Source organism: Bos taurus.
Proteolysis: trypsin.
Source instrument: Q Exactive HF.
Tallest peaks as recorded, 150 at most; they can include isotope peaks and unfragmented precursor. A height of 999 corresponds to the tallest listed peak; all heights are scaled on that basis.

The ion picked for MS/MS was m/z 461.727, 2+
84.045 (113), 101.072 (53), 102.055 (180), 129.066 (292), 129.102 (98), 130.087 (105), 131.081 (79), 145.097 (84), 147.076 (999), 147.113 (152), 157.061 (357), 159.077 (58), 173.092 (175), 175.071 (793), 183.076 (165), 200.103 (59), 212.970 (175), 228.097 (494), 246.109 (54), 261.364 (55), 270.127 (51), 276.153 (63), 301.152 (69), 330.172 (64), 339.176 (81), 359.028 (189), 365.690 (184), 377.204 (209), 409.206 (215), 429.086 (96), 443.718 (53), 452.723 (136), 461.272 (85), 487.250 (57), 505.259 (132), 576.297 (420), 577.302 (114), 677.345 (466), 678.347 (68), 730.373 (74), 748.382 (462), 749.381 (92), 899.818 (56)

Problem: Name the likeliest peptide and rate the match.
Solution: SSATAQTEK [high]

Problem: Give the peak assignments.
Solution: [(147.113, "y1"), (276.153, "y2"), (377.204, "y3"), (505.259, "y4"), (576.297, "y5"), (677.345, "y6"), (339.176, "y6++"), (748.382, "y7"), (175.071, "b2"), (246.109, "b3"), (129.102, "y1-H2O"), (130.087, "y1-NH3"), (487.250, "y4-H2O"), (330.172, "y6-H2O++"), (730.373, "y7-H2O"), (365.690, "y7-H2O++"), (409.206, "y8-H2O++"), (157.061, "b2-H2O"), (228.097, "b3-H2O"), (147.076, "a2"), (452.723, "p-H2O++"), (131.081, "internal SA-CO"), (145.097, "internal AT-CO"), (159.077, "internal SA"), (173.092, "internal AT"), (200.103, "internal AQ"), (301.152, "internal TAQ"), (84.045, "imm(E-H2O)"), (101.072, "imm(Q)"), (102.055, "imm(E)"), (577.302, "y5 M+1"), (678.347, "y6 M+1"), (749.381, "y7 M+1")]

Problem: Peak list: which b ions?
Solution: b2 and b3.

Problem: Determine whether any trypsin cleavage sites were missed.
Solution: No missed sites.

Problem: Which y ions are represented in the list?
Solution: y1, y2, y3, y4, y5, y6 and y7.

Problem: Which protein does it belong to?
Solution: Glutaryl-CoA dehydrogenase, mitochondrial (GCDH, Q2KHZ9), residues 24 to 32.